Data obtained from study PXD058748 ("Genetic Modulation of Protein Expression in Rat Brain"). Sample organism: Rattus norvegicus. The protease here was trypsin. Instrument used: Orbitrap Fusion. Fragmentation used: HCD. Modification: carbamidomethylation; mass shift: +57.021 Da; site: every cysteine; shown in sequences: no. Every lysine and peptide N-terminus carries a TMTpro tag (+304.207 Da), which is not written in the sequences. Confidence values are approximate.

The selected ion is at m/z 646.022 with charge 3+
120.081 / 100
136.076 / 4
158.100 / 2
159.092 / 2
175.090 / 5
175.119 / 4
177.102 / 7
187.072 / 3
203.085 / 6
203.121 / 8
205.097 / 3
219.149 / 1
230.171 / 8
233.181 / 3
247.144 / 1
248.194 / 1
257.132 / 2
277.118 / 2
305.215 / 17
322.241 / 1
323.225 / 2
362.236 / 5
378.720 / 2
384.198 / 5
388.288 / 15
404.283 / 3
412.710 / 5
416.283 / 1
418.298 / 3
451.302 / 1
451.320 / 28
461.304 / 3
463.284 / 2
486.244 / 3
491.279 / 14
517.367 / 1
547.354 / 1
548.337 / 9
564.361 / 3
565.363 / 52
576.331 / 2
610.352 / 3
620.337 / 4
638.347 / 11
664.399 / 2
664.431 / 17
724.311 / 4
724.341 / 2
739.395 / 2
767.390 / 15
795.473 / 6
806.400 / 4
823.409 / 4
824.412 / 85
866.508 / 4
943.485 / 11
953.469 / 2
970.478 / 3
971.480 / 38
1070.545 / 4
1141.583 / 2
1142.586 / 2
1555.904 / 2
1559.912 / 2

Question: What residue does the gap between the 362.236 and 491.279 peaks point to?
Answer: The residue mass of glutamate (E) is 129.043, which matches the gap of 129.043.

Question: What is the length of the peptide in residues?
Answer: It has 12 residues.

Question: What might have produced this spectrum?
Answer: {"GEFEGFVAMVNK": "99%"}

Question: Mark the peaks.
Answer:
120.081 F immonium
175.090 int AM-CO
177.102 int GF-CO
187.072 int EG
203.085 int AM
205.097 int GF
219.149 int FV-CO
247.144 int FV
277.118 int EF
305.215 tag ion
362.236 b1
451.320 y1
463.284 a2
491.279 b2
547.354 y2-H2O
548.337 y2-NH3
565.363 y2
610.352 a3
620.337 b3-H2O
638.347 b3
664.431 y3
739.395 a4
767.390 b4
795.473 y4
806.400 b5-H2O
824.412 b5
866.508 y5
943.485 a6
953.469 b6-H2O
971.480 b6
1070.545 b7
1141.583 b8
1142.586 b8 iso1

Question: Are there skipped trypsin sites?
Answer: No missed sites.

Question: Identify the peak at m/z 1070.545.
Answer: m/z 1070.545 is b7: the first 7 residues (GEFEGFV), charge 1+.

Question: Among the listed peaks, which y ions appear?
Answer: y1, y2, y3, y4 and y5.